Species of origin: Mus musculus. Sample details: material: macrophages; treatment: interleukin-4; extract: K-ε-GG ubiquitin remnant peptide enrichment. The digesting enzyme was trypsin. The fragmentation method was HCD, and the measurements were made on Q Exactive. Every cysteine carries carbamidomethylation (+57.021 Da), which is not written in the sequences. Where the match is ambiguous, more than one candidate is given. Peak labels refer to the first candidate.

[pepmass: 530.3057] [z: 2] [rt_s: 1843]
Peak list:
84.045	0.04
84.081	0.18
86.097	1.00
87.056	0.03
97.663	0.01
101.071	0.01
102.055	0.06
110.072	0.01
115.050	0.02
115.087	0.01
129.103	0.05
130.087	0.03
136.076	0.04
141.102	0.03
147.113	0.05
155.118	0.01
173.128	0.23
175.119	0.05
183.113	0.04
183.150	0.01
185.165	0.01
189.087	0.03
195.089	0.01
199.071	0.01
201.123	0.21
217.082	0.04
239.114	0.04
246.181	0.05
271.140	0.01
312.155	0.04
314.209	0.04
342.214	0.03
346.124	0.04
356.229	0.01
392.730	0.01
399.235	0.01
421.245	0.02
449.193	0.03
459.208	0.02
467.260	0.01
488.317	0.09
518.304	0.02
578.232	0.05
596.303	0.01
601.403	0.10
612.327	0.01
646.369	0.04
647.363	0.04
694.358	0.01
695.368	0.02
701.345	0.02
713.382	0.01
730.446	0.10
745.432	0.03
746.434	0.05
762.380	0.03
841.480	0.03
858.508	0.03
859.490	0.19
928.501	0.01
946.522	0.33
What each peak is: 147.11 -> y1, 246.18 -> y2, 488.32 -> y3, 601.40 -> y4, 730.45 -> y5, 859.49 -> y6, 946.52 -> y7, 201.12 -> b2, 459.21 -> b4, 129.10 -> y1-H2O, 130.09 -> y1-NH3, 841.48 -> y6-H2O, 421.25 -> y6-H2O^2, 928.50 -> y7-H2O, 183.11 -> b2-H2O, 312.16 -> b3-H2O, 173.13 -> a2, 189.09 -> internal SE-CO, 199.07 -> internal SE-H2O, 217.08 -> internal SE, 342.21 -> internal K[+114.0429]V, 346.12 -> internal SEE, 356.23 -> internal LK[+114.0429], 84.05 -> imm E-H2O, 84.08 -> imm K-NH3, 86.10 -> imm L/I, 102.06 -> imm E
Top hit: ISEELK[+114.0429]VK (confidence 0.99)
Modified residues: a diglycine remnant of ubiquitin on K6; Theoretical neutral mass: 1058.5972 Da; Share of listed intensity explained: 79%; Bonds covered: 7 of 7; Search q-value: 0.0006; Residues whose order the peaks leave open: none